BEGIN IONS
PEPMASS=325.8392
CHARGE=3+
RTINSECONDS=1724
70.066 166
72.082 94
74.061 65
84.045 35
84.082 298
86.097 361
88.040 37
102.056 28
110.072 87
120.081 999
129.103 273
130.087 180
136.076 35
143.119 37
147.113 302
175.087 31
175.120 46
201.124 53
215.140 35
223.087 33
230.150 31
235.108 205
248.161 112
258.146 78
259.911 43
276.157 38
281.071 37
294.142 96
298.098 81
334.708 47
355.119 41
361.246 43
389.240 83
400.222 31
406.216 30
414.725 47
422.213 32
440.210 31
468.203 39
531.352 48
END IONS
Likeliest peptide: FC[Carbamidomethyl]HGILTK
Assignment confidence: 0.90
Modified residues: carbamidomethylation on C2
Intensity explained: 72%
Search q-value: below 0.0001
Organism: Homo sapiens
Order taken from the database: G4-I5
Interpreted peaks:
mz,ion
147.113,y_1 +K
74.061,y_1²⁺
248.161,y_2 +T
361.246,y_3 +L
531.352,y_5 +GI
334.708,y_6²⁺ +H
414.725,y_7²⁺ +C[Carbamidomethyl]
223.087,b_3²⁺ +FC[Carbamidomethyl]H
129.103,y_1-H2O
130.087,y_1-NH3
230.150,y_2-H2O
406.216,y_7-NH3²⁺
215.140,internal LT
298.098,internal C[Carbamidomethyl]H
355.119,internal C[Carbamidomethyl]HG
468.203,internal C[Carbamidomethyl]HGI
84.082,K-NH3 immonium
86.097,L/I immonium
110.072,H immonium
120.081,F immonium

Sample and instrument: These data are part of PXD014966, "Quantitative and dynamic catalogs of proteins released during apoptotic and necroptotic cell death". Sampled organism(s): Homo sapiens. Sample conditions: time: 1 h; method: label-free. Cleaved with trypsin. The data were collected using HCD fragmentation.